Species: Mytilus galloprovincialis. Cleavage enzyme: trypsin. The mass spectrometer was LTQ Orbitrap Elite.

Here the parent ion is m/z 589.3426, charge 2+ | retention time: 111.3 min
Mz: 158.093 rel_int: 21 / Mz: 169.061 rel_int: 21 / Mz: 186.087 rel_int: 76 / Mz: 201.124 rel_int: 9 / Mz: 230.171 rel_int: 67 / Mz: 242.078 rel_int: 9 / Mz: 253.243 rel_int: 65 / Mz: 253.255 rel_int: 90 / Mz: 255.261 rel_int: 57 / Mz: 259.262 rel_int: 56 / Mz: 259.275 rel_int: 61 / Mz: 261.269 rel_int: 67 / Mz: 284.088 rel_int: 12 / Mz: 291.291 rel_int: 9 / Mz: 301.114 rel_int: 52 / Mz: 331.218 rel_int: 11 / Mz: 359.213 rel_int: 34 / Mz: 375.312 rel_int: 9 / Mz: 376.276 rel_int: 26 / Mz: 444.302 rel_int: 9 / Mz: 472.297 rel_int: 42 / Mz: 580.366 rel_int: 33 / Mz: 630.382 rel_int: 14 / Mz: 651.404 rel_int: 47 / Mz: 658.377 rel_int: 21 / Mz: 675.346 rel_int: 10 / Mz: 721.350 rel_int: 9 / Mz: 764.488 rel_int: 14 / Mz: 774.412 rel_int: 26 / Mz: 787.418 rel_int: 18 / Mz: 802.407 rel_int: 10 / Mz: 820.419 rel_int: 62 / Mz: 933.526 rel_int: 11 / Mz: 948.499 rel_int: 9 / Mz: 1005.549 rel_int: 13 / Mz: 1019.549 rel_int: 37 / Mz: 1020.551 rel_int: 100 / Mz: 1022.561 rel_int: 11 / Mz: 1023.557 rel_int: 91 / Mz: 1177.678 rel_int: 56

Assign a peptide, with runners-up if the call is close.
1. NADIIAGFK[TMT6plex] (99%)

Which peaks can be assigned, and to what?
a2+ at 158.09; b2-NH3+ at 169.06; b2+ at 186.09; intact tag at 230.17; b3-NH3+ at 284.09; b3+ at 301.11; y1+ at 376.28; y3+ at 580.37; y4+ at 651.40; y5+ at 764.49; a8+ at 774.41; b8+ at 802.41; prec+ at 1177.68

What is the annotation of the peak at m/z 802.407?
Ion: b8+. m/z: 802.407. Corresponds to the first 8 residues (NADIIAGF), charge 1+.

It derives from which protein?
ATP-binding cassette, subfamily B (MDR/TAP), member 1 (MGAL_10B000800, A0A8B6DW57), residues 648 to 656 (not unique: other genes encoding it, 2).

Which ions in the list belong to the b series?
b2, b3 and b8.

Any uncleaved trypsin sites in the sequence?
The peptide contains none.